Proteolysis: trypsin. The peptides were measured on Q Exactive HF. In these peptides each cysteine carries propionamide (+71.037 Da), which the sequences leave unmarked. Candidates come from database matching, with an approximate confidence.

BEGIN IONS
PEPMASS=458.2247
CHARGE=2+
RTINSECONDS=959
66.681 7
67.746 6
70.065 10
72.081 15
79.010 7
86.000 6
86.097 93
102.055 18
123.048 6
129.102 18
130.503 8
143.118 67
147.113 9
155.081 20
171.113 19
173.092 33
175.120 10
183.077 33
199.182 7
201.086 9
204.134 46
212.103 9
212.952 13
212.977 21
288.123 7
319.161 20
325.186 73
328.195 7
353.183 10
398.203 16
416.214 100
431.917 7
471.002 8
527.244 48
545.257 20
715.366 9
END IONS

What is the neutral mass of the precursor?
Neutral mass: 914.435 Da; formula: (m/z − 1.00728) × 2.

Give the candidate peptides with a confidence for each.
EAGIEPN(deam)GK (secure)

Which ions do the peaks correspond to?
Imm-P 70.07, Imm-L/I 86.10, a1 102.06, y1-H2O 129.10, internal-GI-CO 143.12, y1 147.11, internal-GI 171.11, a2 173.09, b2-H2O 183.08, b2 201.09, y2 204.13, y3 319.16, b4-H2O 353.18, y4-H2O 398.20, y4 416.21, y5-H2O 527.24, y5 545.26, y7 715.37

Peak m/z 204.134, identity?
The signal at m/z 204.134 corresponds to y2, namely the last 2 residues (GK), charge 1+.